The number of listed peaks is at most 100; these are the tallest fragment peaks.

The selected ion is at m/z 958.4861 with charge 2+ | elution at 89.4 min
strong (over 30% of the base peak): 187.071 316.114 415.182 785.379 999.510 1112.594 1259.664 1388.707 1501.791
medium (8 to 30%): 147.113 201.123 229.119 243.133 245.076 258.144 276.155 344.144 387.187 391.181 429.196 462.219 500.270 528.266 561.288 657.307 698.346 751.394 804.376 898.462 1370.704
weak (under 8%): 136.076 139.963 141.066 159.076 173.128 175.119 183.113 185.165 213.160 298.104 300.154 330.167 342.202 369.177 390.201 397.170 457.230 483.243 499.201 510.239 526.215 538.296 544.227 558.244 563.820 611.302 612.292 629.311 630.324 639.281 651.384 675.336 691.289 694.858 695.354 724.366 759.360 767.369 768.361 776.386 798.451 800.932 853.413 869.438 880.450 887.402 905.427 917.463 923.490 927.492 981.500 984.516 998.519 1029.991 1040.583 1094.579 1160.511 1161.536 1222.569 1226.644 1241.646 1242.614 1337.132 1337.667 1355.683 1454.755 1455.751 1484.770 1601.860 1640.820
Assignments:
* 147.113 = y1
* 159.076 = a2
* 173.128 = int IS-CO
* 183.113 = int IS-H2O
* 185.165 = int VL-CO
* 187.071 = b2
* 201.123 = int IS
* 213.160 = int VL
* 229.119 = int EV
* 243.133 = int LE
* 245.076 = int DE
* 258.144 = y2-H2O
* 276.155 = y2
* 298.104 = b3-H2O
* 316.114 = b3
* 342.202 = int EVL
* 344.144 = int DEV
* 387.187 = a4
* 390.201 = int LEF
* 391.181 = y3
* 397.170 = b4-H2O
* 415.182 = b4
* 457.230 = int DEVL
* 462.219 = y4
* 500.270 = a5
* 528.266 = b5
* 561.288 = y5
* 629.311 = a6
* 657.307 = b6
* 694.858 = y12++
* 695.354 = y12++ 13C
* 698.346 = y6
* 751.394 = y13++
* 767.369 = y7-H2O
* 776.386 = a7
* 785.379 = y7
* 800.932 = y14++
* 804.376 = b7
* 880.450 = y8-H2O
* 898.462 = y8
* 917.463 = b8
* 981.500 = y9-H2O
* 999.510 = y9
* 1094.579 = y10-H2O
* 1112.594 = y10
* 1241.646 = y11-H2O
* 1259.664 = y11
* 1337.667 = b12-H2O
* 1355.683 = b12
* 1370.704 = y12-H2O
* 1388.707 = y12
* 1454.755 = b13
* 1455.751 = b13 13C
* 1484.770 = y13-NH3
* 1501.791 = y13
* 1640.820 = b15
Ranking: {"ADEVLEFLTISHVADEK": "confident, 99%"}
PTMs: none
Elemental formula: C85H134N20O30
Share of listed intensity explained: 84%
Backbone bonds with an ion: 15 of 16
Source protein: Amino acid/amide ABC transporter ATP-binding protein 1, HAAT family (Pden_3931, A1B903)
Residues: 139-155
Species: Paracoccus denitrificans
Observed mass: 1914.958 Da

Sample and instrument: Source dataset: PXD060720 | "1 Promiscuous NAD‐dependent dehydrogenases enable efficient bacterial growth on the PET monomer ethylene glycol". The sample is from Paracoccus denitrificans SD1. Conditions of this sample: material: cells. Proteins were subjected to digestion with trypsin. Data were collected with HCD fragmentation on Orbitrap Exploris 480.